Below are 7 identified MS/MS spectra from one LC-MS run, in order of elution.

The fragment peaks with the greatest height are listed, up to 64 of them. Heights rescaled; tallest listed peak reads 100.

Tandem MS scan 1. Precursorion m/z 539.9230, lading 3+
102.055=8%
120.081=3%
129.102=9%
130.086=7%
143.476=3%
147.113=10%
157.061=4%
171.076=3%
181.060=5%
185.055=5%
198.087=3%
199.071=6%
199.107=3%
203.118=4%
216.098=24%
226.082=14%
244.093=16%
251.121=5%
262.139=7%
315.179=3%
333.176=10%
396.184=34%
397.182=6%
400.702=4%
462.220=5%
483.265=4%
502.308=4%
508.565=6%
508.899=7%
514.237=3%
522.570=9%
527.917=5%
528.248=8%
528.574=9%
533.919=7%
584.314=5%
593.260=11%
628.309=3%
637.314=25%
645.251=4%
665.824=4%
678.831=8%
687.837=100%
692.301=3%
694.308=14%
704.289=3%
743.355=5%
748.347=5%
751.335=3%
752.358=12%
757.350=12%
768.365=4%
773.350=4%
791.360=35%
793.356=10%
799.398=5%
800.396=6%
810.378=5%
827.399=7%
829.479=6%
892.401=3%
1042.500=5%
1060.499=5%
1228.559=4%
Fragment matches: 147.11 = y1 +K | 262.14 = y2 +D | 333.18 = y3 +A | 462.22 = y4 +E | 593.26 = y5 +M | 694.31 = y6 +T | 791.36 = y7 +P | 396.18 = y7++ | 892.40 = y8 +T | 1060.50 = y10 +PA | 637.31 = y12++ +GR | 687.84 = y13++ +T | 752.36 = y14++ +E | 244.09 = b2 +NE | 827.40 = b8 | 129.10 = y1-H2O | 130.09 = y1-NH3 | 773.35 = y7-H2O | 628.31 = y12-H2O++ | 678.83 = y13-H2O++ | 743.36 = y14-H2O++ | 226.08 = b2-H2O | 810.38 = b8-NH3 | 216.10 = a2 | 533.92 = precursor-H2O+++ | 199.11 = TP internal | 315.18 = TGR internal | 645.25 = PTMEAD internal | 102.06 = imm E
Proposed peptides:
#1 NETGRPATPTMEADK (confident, 99%)
Modifications: none | Monoisotopic mass: 1616.7464 Da | Bonds covered: 12 of 14 | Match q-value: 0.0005 | Measured neutral mass: 1616.747 Da | Stretches of unproven order: G4-R5, P6-A7

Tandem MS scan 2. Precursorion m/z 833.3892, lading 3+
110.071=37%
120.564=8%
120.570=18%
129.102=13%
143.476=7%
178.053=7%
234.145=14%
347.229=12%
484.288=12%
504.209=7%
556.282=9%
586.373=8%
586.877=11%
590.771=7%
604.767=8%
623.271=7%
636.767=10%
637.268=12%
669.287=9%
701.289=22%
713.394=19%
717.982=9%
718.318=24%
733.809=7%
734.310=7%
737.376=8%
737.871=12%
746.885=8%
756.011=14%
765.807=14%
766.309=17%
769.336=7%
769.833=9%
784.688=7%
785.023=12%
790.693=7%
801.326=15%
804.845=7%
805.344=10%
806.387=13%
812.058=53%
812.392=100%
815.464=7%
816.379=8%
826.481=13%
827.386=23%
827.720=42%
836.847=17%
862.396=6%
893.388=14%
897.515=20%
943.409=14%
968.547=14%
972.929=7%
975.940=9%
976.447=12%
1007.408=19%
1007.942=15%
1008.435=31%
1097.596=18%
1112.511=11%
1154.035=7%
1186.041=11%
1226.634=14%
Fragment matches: 234.15 = y2 +SK | 347.23 = y3 +L | 484.29 = y4 +H | 713.39 = y7 +SAA | 826.48 = y8 +L | 897.52 = y9 +A | 968.55 = y10 +A | 1097.60 = y11 +E | 1226.63 = y12 +E | 790.69 = y21+++ | 1007.41 = b8 | 504.21 = b8++ | 636.77 = b10++ +QH | 701.29 = b11++ +E | 765.81 = b12++ +E | 801.33 = b13++ +A | 836.85 = b14++ +A | 893.39 = b15++ +L | 1007.94 = b18++ +SAA | 129.10 = y1-H2O | 737.38 = y14-H2O++ | 737.87 = y14-NH3++ | 943.41 = b8-CH4SO | 812.06 = precursor-CH4SO+++ | 827.39 = precursor-H2O+++ | 827.72 = precursor-NH3+++ | 110.07 = imm H | 637.27 = b10++ 13C | 766.31 = b12++ 13C | 812.39 = precursor-CH4SO+++ 13C | 1008.44 = b18++ 13C
Proposed peptides:
#1 KM[Oxidation]EESRDDQHEEAALSAAHLSK (fairly confident, 90%)
Modifications: oxidation on M2 | Monoisotopic mass: 2497.1503 Da | Bonds covered: 11 of 21 | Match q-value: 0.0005 | Measured neutral mass: 2497.146 Da | Stretches of unproven order: M2-D8, Q9-H10, S16-A18, S21-K22

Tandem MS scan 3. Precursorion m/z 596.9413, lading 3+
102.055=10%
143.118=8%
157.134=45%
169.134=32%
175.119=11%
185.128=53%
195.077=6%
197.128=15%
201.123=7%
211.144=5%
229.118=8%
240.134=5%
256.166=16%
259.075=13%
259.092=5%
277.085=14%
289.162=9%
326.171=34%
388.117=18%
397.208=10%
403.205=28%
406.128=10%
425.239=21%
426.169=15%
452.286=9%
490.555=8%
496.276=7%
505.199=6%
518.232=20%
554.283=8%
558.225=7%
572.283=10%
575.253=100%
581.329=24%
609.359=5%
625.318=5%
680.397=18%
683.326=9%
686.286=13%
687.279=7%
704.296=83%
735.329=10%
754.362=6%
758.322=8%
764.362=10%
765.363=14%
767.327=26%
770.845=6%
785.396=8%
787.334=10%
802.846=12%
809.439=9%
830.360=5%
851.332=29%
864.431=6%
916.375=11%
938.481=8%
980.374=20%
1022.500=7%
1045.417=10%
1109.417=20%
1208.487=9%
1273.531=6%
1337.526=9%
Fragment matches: 175.12 = y1 +R | 289.16 = y2 +N | 403.21 = y3 +N | 518.23 = y4 +D | 575.25 = y5 +G | 704.30 = y6 +E | 851.33 = y7 +M[Oxidation] | 426.17 = y7++ | 980.37 = y8 +E | 1109.42 = y9 +E | 1208.49 = y10 +V | 1337.53 = y11 +E | 767.33 = y13++ +PV | 802.85 = y14++ +A | 185.13 = b2 +LA | 256.17 = b3 +A | 452.29 = b5 +PV | 581.33 = b6 +E | 680.40 = b7 +V | 809.44 = b8 +E | 938.48 = b9 +E | 558.23 = y5-NH3 | 686.29 = y6-H2O | 787.33 = y7-CH4SO | 916.38 = y8-CH4SO | 1045.42 = y9-CH4SO | 1273.53 = y11-CH4SO | 735.33 = y13-CH4SO++ | 758.32 = y13-H2O++ | 770.85 = y14-CH4SO++ | 157.13 = a2 | 169.13 = PV-CO internal | 197.13 = PV internal | 201.12 = VE-CO internal | 229.12 = VE internal | 240.13 = AAP internal | 259.08 = EM[Oxidation]-H2O internal | 259.09 = EE internal | 277.09 = EM[Oxidation] internal | 326.17 = PVE internal | 388.12 = EEM[Oxidation]-H2O internal | 397.21 = APVE internal | 406.13 = EEM[Oxidation] internal | 425.24 = PVEV internal | 505.20 = VEEM[Oxidation] internal | 554.28 = PVEVE internal | 683.33 = PVEVEE internal | 102.06 = imm E
Proposed peptides:
#1 LAAPVEVEEM[Oxidation]EGDNNR (confident, 99%)
Modifications: oxidation on M10 | Monoisotopic mass: 1787.7996 Da | Bonds covered: 13 of 15 | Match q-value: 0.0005 | Measured neutral mass: 1787.802 Da | Stretches of unproven order: L1-A2, P4-V5

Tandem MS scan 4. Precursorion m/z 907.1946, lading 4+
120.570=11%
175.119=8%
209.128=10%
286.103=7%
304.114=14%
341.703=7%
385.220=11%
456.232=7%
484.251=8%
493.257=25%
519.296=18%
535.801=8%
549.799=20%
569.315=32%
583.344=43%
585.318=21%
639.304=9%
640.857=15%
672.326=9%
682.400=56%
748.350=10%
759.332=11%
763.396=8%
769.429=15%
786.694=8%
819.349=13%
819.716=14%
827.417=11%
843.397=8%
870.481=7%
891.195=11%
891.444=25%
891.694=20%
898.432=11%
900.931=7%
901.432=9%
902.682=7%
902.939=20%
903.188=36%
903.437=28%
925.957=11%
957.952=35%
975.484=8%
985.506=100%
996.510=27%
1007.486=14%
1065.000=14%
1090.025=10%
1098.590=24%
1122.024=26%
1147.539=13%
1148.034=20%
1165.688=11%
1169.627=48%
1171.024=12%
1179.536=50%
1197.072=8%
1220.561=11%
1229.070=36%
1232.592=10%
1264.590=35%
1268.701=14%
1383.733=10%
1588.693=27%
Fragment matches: 175.12 = y1 +R | 519.30 = y10++ | 1165.69 = y11 +K | 583.34 = y11++ | 640.86 = y12++ +D | 827.42 = y15++ +EED | 900.93 = y16++ +M[Oxidation] | 957.95 = y17++ +N | 1007.49 = y18++ +V | 1065.00 = y19++ +D | 1122.02 = y20++ +N | 748.35 = y20+++ | 1179.54 = y21++ +D | 786.69 = y21+++ | 1229.07 = y22++ +V | 819.72 = y22+++ | 1264.59 = y23++ +A | 843.40 = y23+++ | 456.23 = b4 | 569.32 = b5 +L | 682.40 = b6 +I | 341.70 = b6++ | 769.43 = b7 +S | 385.22 = b7++ | 870.48 = b8 +T | 985.51 = b9 +D | 493.26 = b9++ | 1098.59 = b10 +I | 549.80 = b10++ | 1169.63 = b11 +A | 585.32 = b11++ | 1268.70 = b12 +V | 1383.73 = b13 +D | 925.96 = y17-CH4SO++ | 975.48 = y18-CH4SO++ | 1090.03 = y20-CH4SO++ | 1147.54 = y21-CH4SO++ | 1171.02 = y21-NH3++ | 1197.07 = y22-CH4SO++ | 1220.56 = y22-NH3++ | 1232.59 = y23-CH4SO++ | 484.25 = b9-H2O++ | 891.20 = precursor-CH4SO++++ | 902.68 = precursor-H2O++++ | 902.94 = precursor-NH3++++ | 286.10 = STD-H2O internal | 304.11 = STD internal | 891.44 = precursor-CH4SO++++ 13C | 891.69 = precursor-CH4SO++++ 13C2 | 901.43 = y16++ 13C | 903.19 = precursor-NH3++++ 13C | 903.44 = precursor-NH3++++ 13C2 | 1148.03 = y21-CH4SO++ 13C
Proposed peptides:
#1 RNANLISTDIAVDNDVNM[Oxidation]EEDDKPGPSRPATVR (confident, 99%)
Modifications: oxidation on M18 | Monoisotopic mass: 3624.7438 Da | Bonds covered: 19 of 32 | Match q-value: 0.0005 | Measured neutral mass: 3624.749 Da | Stretches of unproven order: R1-N4, E19-D21, P24-V32

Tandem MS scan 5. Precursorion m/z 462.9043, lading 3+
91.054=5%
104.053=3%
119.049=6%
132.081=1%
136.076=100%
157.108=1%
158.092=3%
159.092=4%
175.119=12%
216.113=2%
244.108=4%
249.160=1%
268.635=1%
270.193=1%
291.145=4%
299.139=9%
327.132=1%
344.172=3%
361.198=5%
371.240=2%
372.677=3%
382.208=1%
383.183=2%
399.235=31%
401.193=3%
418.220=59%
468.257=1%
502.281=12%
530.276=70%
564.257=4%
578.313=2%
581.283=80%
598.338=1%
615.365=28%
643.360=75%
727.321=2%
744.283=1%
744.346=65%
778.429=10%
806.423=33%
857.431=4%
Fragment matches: 175.12 = y1 +R | 361.20 = y2 +W | 418.22 = y3 +G | 581.28 = y4 +Y | 291.15 = y4++ | 744.35 = y5 +Y | 372.68 = y5++ | 857.43 = y6 +I | 270.19 = b2 +RL | 399.24 = b3 +E | 530.28 = b4 +M | 643.36 = b5 +I | 806.42 = b6 +Y | 157.11 = y1-H2O | 158.09 = y1-NH3 | 344.17 = y2-NH3 | 401.19 = y3-NH3 | 564.26 = y4-NH3 | 727.32 = y5-NH3 | 382.21 = b3-NH3 | 371.24 = a3 | 502.28 = a4 | 615.37 = a5 | 778.43 = a6 | 216.11 = GW-CO internal | 244.11 = GW internal | 299.14 = YY-CO internal | 327.13 = YY internal | 104.05 = imm M | 136.08 = imm Y | 159.09 = imm W
Proposed peptides:
#1 RLEMIYYGWR (confident, 99%)
Modifications: none | Monoisotopic mass: 1385.6914 Da | Bonds covered: 8 of 9 | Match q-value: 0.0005 | Measured neutral mass: 1385.691 Da | Stretches of unproven order: R1-L2

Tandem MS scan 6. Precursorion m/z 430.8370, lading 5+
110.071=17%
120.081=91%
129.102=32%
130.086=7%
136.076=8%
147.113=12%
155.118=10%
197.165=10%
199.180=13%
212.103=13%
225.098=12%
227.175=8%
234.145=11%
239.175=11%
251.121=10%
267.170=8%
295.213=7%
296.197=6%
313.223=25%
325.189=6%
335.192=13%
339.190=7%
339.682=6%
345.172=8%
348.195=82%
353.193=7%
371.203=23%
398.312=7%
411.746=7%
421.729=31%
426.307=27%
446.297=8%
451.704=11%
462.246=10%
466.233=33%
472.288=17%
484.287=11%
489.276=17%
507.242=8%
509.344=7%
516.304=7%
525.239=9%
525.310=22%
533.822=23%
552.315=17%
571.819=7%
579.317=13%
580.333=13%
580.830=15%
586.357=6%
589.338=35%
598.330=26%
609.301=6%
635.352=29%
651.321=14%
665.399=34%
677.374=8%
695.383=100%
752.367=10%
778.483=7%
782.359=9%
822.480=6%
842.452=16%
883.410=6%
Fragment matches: 147.11 = y1 +K | 234.15 = y2 +S | 371.20 = y3 +H | 484.29 = y4 +I | 598.33 = y5 +N | 695.38 = y6 +P | 348.20 = y6++ | 842.45 = y7 +F | 421.73 = y7++ | 313.22 = b3 +KLA | 426.31 = b4 +L | 822.48 = b8 | 411.75 = b8++ | 525.31 = b10++ +IN | 589.34 = b11++ +Q | 129.10 = y1-H2O | 130.09 = y1-NH3 | 353.19 = y3-H2O | 677.37 = y6-H2O | 339.19 = y6-H2O++ | 339.68 = y6-NH3++ | 295.21 = b3-H2O | 296.20 = b3-NH3 | 509.34 = b5-H2O | 516.30 = b10-H2O++ | 580.33 = b11-H2O++ | 580.83 = b11-NH3++ | 398.31 = a4 | 212.10 = PN internal | 225.10 = SH internal | 325.19 = PNI internal | 462.25 = PNIH internal | 110.07 = imm H | 120.08 = imm F
Proposed peptides:
#1 KLALTASHINQMFPNIHSK (confident, 99%)
Modifications: none | Monoisotopic mass: 2149.1466 Da | Bonds covered: 12 of 18 | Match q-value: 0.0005 | Measured neutral mass: 2149.149 Da | Stretches of unproven order: K1-A3, T5-H8, I9-N10

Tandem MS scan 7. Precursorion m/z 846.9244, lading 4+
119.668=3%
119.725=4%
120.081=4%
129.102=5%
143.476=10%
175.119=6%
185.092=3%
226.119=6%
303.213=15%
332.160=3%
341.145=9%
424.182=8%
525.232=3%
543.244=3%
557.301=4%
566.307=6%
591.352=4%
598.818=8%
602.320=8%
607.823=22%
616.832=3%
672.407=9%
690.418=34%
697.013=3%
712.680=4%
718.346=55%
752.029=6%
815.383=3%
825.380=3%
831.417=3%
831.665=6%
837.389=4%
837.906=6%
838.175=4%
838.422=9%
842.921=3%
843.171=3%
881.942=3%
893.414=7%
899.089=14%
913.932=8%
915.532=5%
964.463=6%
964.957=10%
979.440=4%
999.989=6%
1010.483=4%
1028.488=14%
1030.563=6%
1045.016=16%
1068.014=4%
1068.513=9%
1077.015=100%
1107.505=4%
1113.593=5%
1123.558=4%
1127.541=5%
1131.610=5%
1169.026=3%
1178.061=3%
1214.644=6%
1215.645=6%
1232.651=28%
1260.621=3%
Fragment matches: 175.12 = y1 +R | 303.21 = y2 +K | 1010.48 = y8 | 1123.56 = y9 +L | 1260.62 = y10 +H | 913.93 = y15++ | 964.46 = y16++ +T | 999.99 = y17++ +A | 1028.49 = y18++ +G | 1077.02 = y19++ +P | 718.35 = y19+++ | 1127.54 = y20++ +T | 752.03 = y20+++ | 1178.06 = y21++ +T | 899.09 = y24+++ +PQD | 591.35 = b5 | 690.42 = b6 +V | 915.53 = b8 +PQ | 1030.56 = b9 +D | 1131.61 = b10 +T | 566.31 = b10++ | 1232.65 = b11 +T | 616.83 = b11++ | 881.94 = y15-CH4SO++ | 1045.02 = y19-CH4SO++ | 1068.01 = y19-H2O++ | 1068.51 = y19-NH3++ | 672.41 = b6-H2O | 1113.59 = b10-H2O | 557.30 = b10-H2O++ | 1214.64 = b11-H2O | 1215.65 = b11-NH3 | 607.82 = b11-H2O++ | 226.12 = PQ internal | 341.15 = PQD internal | 543.24 = PQDTT internal | 120.08 = imm F | 964.96 = y16++ 13C
Proposed peptides:
#1 KTIFTVPQDTTPGATSNDLHHLVSVM[Oxidation]C[Carbamidomethyl]DKR (confident, 99%)
Modifications: oxidation on M26 and carbamidomethylation on C27 | Monoisotopic mass: 3383.6602 Da | Bonds covered: 15 of 29 | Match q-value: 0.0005 | Measured neutral mass: 3383.668 Da | Stretches of unproven order: K1-T5, P7-Q8, S16-H20, V23-D28

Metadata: The sample derives from Caenorhabditis elegans. Sample conditions: treatment: BS3 cross-linking; dose: 0.5 mM BS3; extract: in-gel trypsin digest of cross-linked bands. Protein digestion was performed with trypsin. Measured on Orbitrap Ascend.